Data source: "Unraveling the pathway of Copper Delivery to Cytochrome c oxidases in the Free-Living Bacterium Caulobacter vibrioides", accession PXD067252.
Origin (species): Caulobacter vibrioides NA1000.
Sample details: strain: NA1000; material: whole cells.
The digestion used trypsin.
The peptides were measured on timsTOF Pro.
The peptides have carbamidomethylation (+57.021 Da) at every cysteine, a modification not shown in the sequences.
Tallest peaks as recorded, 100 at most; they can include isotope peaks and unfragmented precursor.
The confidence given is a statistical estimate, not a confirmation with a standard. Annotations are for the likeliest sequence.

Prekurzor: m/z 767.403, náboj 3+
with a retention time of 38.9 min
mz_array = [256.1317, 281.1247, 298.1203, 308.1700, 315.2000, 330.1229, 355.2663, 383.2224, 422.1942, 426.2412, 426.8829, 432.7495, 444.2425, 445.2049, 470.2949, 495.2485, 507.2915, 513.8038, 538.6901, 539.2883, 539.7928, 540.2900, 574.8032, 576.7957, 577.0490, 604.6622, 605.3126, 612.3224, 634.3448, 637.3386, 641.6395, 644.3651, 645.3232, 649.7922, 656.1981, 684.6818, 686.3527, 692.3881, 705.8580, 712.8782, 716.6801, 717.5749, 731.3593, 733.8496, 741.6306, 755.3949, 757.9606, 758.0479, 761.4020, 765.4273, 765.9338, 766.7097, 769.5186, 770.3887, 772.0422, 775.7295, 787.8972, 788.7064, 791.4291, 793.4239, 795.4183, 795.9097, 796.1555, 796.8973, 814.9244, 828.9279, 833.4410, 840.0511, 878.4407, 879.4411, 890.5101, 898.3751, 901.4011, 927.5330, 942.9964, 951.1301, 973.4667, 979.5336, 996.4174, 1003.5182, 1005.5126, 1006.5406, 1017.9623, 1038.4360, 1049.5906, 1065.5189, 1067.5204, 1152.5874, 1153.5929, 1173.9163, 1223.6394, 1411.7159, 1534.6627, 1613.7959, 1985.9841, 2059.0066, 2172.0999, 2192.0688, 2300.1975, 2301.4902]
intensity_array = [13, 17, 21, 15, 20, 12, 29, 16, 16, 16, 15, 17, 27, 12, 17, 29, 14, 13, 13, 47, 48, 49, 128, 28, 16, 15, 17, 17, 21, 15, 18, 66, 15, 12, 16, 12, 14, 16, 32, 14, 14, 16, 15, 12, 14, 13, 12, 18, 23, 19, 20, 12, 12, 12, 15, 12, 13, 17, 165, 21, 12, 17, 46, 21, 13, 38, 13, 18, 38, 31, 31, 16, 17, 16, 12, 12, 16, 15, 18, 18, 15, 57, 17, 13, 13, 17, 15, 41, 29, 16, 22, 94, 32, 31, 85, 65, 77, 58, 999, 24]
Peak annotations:
* 315.2000 = y3
* 444.2425 = y4
* 644.3651 = y6
* 791.4291 = y7
* 890.5101 = y8
* 1005.5126 = y9
* 1152.5874 = y10
* 576.7957 = y10²⁺
* 1223.6394 = y11
* 612.3224 = y11²⁺
* 973.4667 = y19²⁺
* 2059.0066 = y20
* 2172.0999 = y21
* 355.2663 = b3
* 470.2949 = b4
* 793.4239 = b7
* 1006.5406 = b10
* 539.2883 = b11²⁺
* 574.8032 = b12²⁺
* 705.8580 = b14²⁺
* 755.3949 = b15²⁺
* 828.9279 = b16²⁺
* 878.4407 = b17²⁺
* 1985.9841 = b19
* 426.2412 = y4-H2O
* 495.2485 = b10-NH3²⁺
* 765.4273 = a7
* 761.4020 = parent-H2O³⁺
* 2300.1975 = parent
* 539.7928 = b11²⁺ M+1
* 540.2900 = b11²⁺ M+2
* 1153.5929 = y10 M+1
Top candidate: KLLDEGHVGGAAFDVFVTEPAK - toss-up, 50%; KLLDEGHVGGAAFDVFTVEPAK - toss-up, 45%
Neutral mass: 2299.187 Da